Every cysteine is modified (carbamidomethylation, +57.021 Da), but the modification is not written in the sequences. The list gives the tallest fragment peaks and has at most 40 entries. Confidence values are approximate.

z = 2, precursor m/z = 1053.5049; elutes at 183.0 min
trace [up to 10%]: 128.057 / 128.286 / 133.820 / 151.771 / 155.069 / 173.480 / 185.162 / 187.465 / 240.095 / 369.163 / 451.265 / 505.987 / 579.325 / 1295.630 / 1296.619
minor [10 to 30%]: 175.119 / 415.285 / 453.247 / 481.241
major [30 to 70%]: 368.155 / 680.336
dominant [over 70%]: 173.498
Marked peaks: 175.119: y1 | 451.265: y3 | 579.325: y4 | 1295.630: y10 | 240.095: b2 | 368.155: b3 | 481.241: b4 | 680.336: b6 | 453.247: a4
Sequences that fit:
1) [Gln->pyro-Glu]-QQQIQAMDEMDILQYIR (99%)
Molecular formula: C90H144N24O30S2
Calculated mass: 2104.9922 Da
Share of listed intensity explained: 46%
Backbone bonds with an ion: 8 of 16
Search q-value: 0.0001
Protein match: HCLS1-binding protein 3 (Hs1bp3, Q3TC93)
Measured neutral mass: 2104.995 Da

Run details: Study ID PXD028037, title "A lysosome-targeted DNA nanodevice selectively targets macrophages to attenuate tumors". Sample species: Mus musculus. Proteins were subjected to digestion with trypsin. The fragmentation method was HCD, and the measurements were made on Orbitrap Fusion Lumos.